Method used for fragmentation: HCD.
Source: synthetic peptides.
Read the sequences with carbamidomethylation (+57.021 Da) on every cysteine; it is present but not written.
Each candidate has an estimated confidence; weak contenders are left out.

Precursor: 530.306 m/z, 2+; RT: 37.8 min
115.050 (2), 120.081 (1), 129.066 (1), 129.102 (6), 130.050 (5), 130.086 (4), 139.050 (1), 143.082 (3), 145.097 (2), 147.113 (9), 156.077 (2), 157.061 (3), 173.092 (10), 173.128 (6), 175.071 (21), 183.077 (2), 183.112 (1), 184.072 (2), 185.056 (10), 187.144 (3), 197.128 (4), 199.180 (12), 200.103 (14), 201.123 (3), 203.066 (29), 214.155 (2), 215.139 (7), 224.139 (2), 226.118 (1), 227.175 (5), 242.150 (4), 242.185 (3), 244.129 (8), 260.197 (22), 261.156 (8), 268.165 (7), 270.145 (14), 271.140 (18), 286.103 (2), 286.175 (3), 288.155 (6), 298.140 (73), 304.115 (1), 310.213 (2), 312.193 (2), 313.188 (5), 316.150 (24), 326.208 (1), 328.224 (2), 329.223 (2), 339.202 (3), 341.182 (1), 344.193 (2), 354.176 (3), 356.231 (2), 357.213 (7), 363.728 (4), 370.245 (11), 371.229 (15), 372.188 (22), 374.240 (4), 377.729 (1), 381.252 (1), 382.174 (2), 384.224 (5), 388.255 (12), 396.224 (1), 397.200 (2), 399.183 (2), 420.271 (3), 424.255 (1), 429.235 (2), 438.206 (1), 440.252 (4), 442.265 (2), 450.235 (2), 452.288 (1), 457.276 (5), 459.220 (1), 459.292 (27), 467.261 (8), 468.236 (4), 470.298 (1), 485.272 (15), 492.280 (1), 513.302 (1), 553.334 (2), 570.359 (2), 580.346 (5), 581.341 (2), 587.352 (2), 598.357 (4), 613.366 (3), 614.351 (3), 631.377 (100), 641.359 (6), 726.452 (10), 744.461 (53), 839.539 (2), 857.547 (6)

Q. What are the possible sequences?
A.
1. DSLLTAAQLK | very strong

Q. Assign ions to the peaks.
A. 147.113 = y1, 260.197 = y2, 388.255 = y3, 459.292 = y4, 631.377 = y6, 744.461 = y7, 857.547 = y8, 203.066 = b2, 316.150 = b3, 429.235 = b4, 129.102 = y1-H2O, 130.086 = y1-NH3, 242.185 = y2-H2O, 370.245 = y3-H2O, 371.229 = y3-NH3, 442.265 = y4-NH3, 513.302 = y5-NH3, 613.366 = y6-H2O, 614.351 = y6-NH3, 726.452 = y7-H2O, 363.728 = y7-H2O^2, 839.539 = y8-H2O, 420.271 = y8-H2O^2, 185.056 = b2-H2O, 298.140 = b3-H2O, 175.071 = a2, 288.155 = a3, 143.082 = AA internal, 145.097 = TA-CO internal, 173.092 = TA internal, 173.128 = SL-CO internal, 183.112 = SL-H2O internal, 187.144 = LT-CO internal, 197.128 = LT-H2O internal, 199.180 = LL-CO internal, 200.103 = AQ internal, 201.123 = SL internal, 214.155 = QL-CO internal, 215.139 = LT internal, 226.118 = TAA-H2O internal, 227.175 = LL internal, 242.150 = QL internal, 244.129 = TAA internal, 268.165 = LTA-H2O internal, 271.140 = AAQ internal, 286.175 = LTA internal, 310.213 = LLT-H2O internal, 313.188 = AQL internal, 328.224 = LLT internal, 357.213 = LTAA internal, 372.188 = TAAQ internal, 384.224 = AAQL internal

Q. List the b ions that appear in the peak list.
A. b2, b3 and b4.

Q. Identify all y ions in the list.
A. y1, y2, y3, y4, y6, y7 and y8.

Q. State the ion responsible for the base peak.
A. Ion: y6. m/z: 631.377. Corresponds to the last 6 residues (TAAQLK), charge 1+.

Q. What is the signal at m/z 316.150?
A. m/z: 316.150 | Ion: b3 | Description: the first 3 residues (DSL), charge 1+